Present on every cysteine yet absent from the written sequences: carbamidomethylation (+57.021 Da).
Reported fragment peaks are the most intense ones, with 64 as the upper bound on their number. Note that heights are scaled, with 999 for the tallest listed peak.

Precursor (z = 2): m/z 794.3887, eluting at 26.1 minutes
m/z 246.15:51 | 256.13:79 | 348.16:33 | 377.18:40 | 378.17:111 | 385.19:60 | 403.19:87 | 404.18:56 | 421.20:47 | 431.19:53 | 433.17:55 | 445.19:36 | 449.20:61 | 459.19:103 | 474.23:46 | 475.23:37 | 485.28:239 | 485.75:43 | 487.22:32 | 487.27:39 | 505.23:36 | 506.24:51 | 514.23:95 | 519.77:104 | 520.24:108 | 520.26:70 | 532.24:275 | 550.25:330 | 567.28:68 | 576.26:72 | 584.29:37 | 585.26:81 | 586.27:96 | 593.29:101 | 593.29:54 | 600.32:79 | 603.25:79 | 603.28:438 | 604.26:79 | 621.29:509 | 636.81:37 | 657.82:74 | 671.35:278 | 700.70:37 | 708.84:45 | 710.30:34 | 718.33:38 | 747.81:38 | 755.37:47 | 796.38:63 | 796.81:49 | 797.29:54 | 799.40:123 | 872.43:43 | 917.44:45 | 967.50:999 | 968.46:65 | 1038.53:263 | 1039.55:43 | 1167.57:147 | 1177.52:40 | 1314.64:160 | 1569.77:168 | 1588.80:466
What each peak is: [(246.15, "y2"), (256.13, "b3-H2O"), (348.16, "FEA internal"), (378.17, "TFE internal"), (403.19, "b4-H2O"), (421.20, "b4"), (449.20, "ATFE internal"), (485.28, "y5"), (519.77, "y11²⁺"), (532.24, "b5-H2O"), (550.25, "b5"), (584.29, "y12²⁺"), (593.29, "a6"), (600.32, "y6"), (603.28, "b6-H2O"), (621.29, "b6"), (657.82, "y13²⁺"), (671.35, "y7"), (718.33, "b7"), (799.40, "y8"), (917.44, "b9"), (967.50, "y10"), (1038.53, "y11"), (1167.57, "y12"), (1314.64, "y13")]
Interpretation: TATFEAPAQADPAAAR (confidence 99%)
Modifications: none
Theoretical neutral mass: 1586.7689 Da
Precursor mass error: -3.8 ppm
Intensity explained: 63%
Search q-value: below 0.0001
Species: Caulobacter vibrioides
Observed mass: 1586.763 Da
Stretches of unproven order: T1-T3, P12-A14, A15-R16

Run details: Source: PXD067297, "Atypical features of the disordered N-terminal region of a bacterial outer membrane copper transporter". organism=Caulobacter vibrioides NA1000. The sample: strain: NA1000; medium: PYE. The proteins had been digested by trypsin. Instrument | timsTOF Pro.